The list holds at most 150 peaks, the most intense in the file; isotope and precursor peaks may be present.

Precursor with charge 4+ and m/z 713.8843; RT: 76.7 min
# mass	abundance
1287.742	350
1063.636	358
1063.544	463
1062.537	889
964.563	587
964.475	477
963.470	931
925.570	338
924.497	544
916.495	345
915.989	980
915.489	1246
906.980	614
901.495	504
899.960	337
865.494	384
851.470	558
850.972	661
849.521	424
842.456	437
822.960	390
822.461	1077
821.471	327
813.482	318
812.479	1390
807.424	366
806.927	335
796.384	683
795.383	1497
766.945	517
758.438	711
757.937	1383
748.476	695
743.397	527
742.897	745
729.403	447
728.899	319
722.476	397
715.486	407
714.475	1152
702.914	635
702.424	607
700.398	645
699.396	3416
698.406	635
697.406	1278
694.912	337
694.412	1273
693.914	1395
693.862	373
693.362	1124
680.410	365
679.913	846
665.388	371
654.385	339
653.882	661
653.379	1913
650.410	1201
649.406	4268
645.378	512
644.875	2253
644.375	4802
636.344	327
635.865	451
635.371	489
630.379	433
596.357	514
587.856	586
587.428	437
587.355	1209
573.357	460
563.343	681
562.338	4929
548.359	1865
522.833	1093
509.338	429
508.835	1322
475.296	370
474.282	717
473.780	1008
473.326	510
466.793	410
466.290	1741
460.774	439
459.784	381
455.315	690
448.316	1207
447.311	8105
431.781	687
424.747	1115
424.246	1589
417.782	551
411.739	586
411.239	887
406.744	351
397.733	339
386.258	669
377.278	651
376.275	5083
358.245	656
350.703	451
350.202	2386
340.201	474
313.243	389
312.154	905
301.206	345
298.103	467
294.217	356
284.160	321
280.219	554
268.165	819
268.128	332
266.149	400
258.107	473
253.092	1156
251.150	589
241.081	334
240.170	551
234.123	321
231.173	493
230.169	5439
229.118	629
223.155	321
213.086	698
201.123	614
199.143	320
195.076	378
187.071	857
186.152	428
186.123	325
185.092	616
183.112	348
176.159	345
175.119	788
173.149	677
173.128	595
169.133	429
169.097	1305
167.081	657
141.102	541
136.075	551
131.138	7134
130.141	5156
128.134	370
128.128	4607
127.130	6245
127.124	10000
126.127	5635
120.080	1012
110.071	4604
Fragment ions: [(110.071, "imm. H"), (120.080, "imm. F"), (126.127, "reporter ion"), (127.124, "reporter ion"), (127.130, "reporter ion"), (128.128, "reporter ion"), (128.134, "reporter ion"), (130.141, "reporter ion"), (131.138, "reporter ion"), (187.071, "int(EG)"), (223.155, "int(LH-CO)"), (230.169, "cleaved tag"), (231.173, "cleaved tag isotope"), (251.150, "int(LH)"), (253.092, "int(HD)"), (258.107, "int(QE)"), (294.217, "b1++"), (350.202, "y4++"), (350.703, "y4++ isotope"), (358.245, "b2++"), (376.275, "y1"), (377.278, "y1 isotope"), (406.744, "y5++"), (431.781, "b3++"), (447.311, "y2"), (448.316, "y2 isotope"), (466.290, "b4-H3PO4++"), (466.793, "b4-H3PO4++ isotope"), (522.833, "b5-H3PO4++"), (562.338, "y3"), (563.343, "y3 isotope"), (587.355, "b6-H3PO4++"), (587.428, "b1"), (587.856, "b6-H3PO4++ isotope"), (636.344, "b6++"), (644.375, "b7-H3PO4++"), (644.875, "b7-H3PO4++ isotope"), (645.378, "b7-H3PO4++ 2nd isotope"), (693.362, "b7++"), (693.862, "b7++ isotope"), (693.914, "b8-H3PO4++"), (694.412, "b8-H3PO4++ isotope"), (694.912, "b8-H3PO4++ 2nd isotope"), (699.396, "y4"), (700.398, "y4 isotope"), (742.897, "b8++"), (743.397, "b8++ isotope"), (757.937, "b9-H3PO4++"), (758.438, "b9-H3PO4++ isotope"), (806.927, "b9++"), (807.424, "b9++ isotope"), (812.479, "y5"), (813.482, "y5 isotope"), (822.461, "b10-H3PO4++"), (822.960, "b10-H3PO4++ isotope"), (850.972, "b11-H3PO4++"), (851.470, "b11-H3PO4++ isotope"), (899.960, "b11++"), (915.489, "b12-H3PO4++"), (915.989, "b12-H3PO4++ isotope"), (916.495, "b12-H3PO4++ 2nd isotope"), (925.570, "y6"), (1287.742, "b7-H3PO4")]
ID: [TMT6plex]-K[TMT6plex]QFS[Phospho]LENVQEGEILHDAK[TMT6plex]
Confidence in the match: 0.99
Monoisotopic mass: 2851.5090 Da
Explained intensity: 66%
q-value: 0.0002
Protein: NEDD4-binding protein 1 (N4BP1, O75113)
Location: 297-314
Protein's organism: Homo sapiens

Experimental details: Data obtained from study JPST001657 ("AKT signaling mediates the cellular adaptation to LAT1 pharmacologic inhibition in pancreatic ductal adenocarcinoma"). Derived from Homo sapiens. Cell lysates digested, labelled with tandem mass tags, phosphopeptides enriched by immobilized metal affinity chromatography (stepwise elution fractions); LC-MS/MS on a Q Exactive with MS2-based TMT quantitation. Proteins were cut into peptides with trypsin. The mass spectrometer used for acquisition was Q Exactive.